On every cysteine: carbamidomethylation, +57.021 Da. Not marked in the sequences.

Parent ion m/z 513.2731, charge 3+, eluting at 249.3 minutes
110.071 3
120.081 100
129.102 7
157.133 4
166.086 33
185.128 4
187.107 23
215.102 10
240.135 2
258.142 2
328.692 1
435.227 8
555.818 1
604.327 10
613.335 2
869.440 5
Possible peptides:
1. DVEKLFHVGLSFF (90%)
Modified residues: none
Elemental formula: C75H108N16O19
Calculated mass: 1536.7977 Da
Bonds covered: 4 of 12
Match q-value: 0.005
Taxon: Pseudomonas putida
Neutral mass: 1536.797 Da
Labelled peaks:
110.071 3 immonium H
120.081 100 immonium F
129.102 7 ?
157.133 4 ?
166.086 33 y1+
185.128 4 ?
187.107 23 a2+
215.102 10 b2+
240.135 2 internal EK-H2O
258.142 2 internal EK
328.692 1 ?
435.227 8 b7++
555.818 1 ?
604.327 10 b11-H2O++
613.335 2 b11++
869.440 5 b7+

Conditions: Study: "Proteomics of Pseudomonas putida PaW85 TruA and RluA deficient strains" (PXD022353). The biological source of the sample is Pseudomonas putida KT2440. Recorded for this sample: strain: PaW85 (KT2440 isogenic); material: whole cells; genotype: truA deletion; medium: M9 glucose + casamino acids; time: mid-log phase. Cleavage enzyme: trypsin. Mass spectrometer used: LTQ Orbitrap XL.